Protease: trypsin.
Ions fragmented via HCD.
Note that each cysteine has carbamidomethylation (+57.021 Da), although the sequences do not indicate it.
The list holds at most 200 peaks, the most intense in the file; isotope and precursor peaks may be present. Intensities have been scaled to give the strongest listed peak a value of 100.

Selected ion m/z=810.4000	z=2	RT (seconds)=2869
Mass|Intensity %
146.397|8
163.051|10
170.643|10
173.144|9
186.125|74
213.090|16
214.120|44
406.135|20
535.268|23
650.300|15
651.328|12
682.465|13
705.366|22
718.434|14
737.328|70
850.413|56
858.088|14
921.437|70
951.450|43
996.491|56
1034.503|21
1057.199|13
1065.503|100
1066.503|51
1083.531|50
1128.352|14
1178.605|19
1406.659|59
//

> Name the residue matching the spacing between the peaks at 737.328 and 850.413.
The gap is 113.085, which matches leucine or isoleucine (L/I), residue mass 113.084.

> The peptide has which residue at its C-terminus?
Arginine, i.e. R.

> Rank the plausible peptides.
{"NVGNGLNTLSDSSWR": "99%"}

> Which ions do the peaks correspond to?
a2 = 186.13, b2 = 214.12, y4 = 535.27, y5 = 650.30, b7-H2O = 651.33, y6 = 737.33, y7 = 850.41, y8 = 951.45, y9 = 1065.50, y9 M+1 = 1066.50, y10 = 1178.61, y13 = 1406.66

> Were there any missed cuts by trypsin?
No missed sites.

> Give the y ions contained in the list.
y4, y5, y6, y7, y8, y9, y10 and y13.